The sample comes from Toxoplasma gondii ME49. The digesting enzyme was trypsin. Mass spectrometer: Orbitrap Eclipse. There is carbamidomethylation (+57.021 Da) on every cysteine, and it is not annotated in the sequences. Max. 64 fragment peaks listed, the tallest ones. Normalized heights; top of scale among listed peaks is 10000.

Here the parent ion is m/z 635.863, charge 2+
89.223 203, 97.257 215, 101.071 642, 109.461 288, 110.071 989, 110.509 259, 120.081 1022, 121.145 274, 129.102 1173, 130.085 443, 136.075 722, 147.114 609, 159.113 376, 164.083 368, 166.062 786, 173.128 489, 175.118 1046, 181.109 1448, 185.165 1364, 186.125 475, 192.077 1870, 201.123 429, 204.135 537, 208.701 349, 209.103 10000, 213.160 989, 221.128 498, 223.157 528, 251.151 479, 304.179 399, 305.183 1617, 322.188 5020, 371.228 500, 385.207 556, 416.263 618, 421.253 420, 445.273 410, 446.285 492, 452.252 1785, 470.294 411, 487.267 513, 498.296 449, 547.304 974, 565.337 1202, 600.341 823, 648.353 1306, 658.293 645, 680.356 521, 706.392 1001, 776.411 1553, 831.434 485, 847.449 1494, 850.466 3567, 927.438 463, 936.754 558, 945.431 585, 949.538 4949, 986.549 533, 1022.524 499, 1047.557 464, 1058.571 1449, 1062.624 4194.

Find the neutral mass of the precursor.
1269.711 Da. Working: subtract the proton mass 1.00728 from the m/z, then multiply by 2.

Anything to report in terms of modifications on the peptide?
None.

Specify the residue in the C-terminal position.
K (lysine).

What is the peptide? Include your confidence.
- AHIVGLDIFTGK (prob. 0.99)

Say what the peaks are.
y1	147.114
y2	204.135
y3	305.183
y4	452.252
y5	565.337
y6	680.356
y8	850.466
y9	949.538
y10	1062.624
y11++	600.341
b2	209.103
b3	322.188
b4	421.253
b7	706.392
y1-H2O	129.102
y1-NH3	130.085
y2-H2O	186.125
y7-NH3	776.411
b3-H2O	304.179
a2	181.109
int(IV-CO)	185.165
int(IV)	213.160
int(HI-CO)	223.157
int(HI)	251.151
int(VGLD)	385.207
immonium H	110.071
immonium F	120.081

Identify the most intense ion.
Ion b2 is the peak at m/z 209.103: the first 2 residues (AH), charge 1+.

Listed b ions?
b2, b3, b4 and b7.

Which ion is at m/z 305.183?
What appears at m/z 305.183 is y3, namely the last 3 residues (TGK), charge 1+.